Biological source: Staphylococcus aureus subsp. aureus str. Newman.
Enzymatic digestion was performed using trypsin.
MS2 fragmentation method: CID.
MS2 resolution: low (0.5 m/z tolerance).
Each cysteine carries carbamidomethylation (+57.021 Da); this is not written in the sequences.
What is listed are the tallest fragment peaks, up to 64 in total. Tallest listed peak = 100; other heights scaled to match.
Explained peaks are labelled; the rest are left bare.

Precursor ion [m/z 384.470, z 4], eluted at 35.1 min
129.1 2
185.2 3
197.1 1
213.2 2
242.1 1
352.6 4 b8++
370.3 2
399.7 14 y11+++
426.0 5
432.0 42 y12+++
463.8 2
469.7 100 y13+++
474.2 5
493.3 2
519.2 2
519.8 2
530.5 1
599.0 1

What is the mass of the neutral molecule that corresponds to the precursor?
1533.851 Da, the result of (m/z minus 1.00728) times 4.

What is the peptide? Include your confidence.
#1 GALPHGVASDKIIEK - confident, 99%